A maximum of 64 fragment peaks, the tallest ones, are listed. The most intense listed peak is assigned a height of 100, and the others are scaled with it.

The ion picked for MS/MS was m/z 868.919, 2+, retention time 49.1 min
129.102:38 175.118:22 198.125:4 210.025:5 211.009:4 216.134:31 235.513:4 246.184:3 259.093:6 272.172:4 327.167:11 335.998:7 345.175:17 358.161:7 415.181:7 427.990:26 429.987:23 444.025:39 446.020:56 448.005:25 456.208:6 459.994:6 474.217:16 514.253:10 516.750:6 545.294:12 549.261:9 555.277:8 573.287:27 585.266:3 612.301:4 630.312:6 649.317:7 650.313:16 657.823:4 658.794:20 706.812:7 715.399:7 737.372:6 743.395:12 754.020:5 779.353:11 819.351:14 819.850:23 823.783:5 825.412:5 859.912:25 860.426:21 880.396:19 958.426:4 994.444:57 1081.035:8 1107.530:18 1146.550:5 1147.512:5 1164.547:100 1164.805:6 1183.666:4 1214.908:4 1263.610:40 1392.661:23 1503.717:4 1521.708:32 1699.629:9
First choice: SKEEVGINTETSSAER
Confidence: very strong
Mods: none | Elemental formula: C69H117N21O31 | Theoretical neutral mass: 1735.8224 Da | Share of listed intensity explained: 58% | Bond coverage: 12 of 15 | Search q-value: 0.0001 | Protein: Bifunctional 3'-5' exonuclease/ATP-dependent helicase WRN (WRN, Q14191) | Protein positions: 1388-1403 | Measured neutral mass: 1735.823 Da | Order taken from the database: S12-E15
Peak annotations:
* 175.118 = y(1)
* 198.125 = b(2)-H2O
* 216.134 = b(2)
* 259.093 = EE internal
* 327.167 = b(3)-H2O
* 345.175 = b(3)
* 358.161 = EEV internal
* 415.181 = EEVG internal
* 456.208 = b(4)-H2O
* 474.217 = b(4)
* 545.294 = a(5)
* 549.261 = y(5)
* 555.277 = b(5)-H2O
* 573.287 = b(5)
* 612.301 = b(6)-H2O
* 630.312 = b(6)
* 650.313 = y(6)
* 715.399 = a(7)
* 743.395 = b(7)
* 779.353 = y(7)
* 825.412 = y(15)^2
* 859.912 = precursor-H2O^2
* 880.396 = y(8)
* 994.444 = y(9)
* 1107.530 = y(10)
* 1146.550 = y(11)-H2O
* 1147.512 = y(11)-NH3
* 1164.547 = y(11)
* 1263.610 = y(12)
* 1392.661 = y(13)
* 1503.717 = y(14)-H2O
* 1521.708 = y(14)

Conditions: Species in the dataset: Homo sapiens and Mus musculus. Digestion of the proteins employed trypsin. Mass spectrometer: Q Exactive.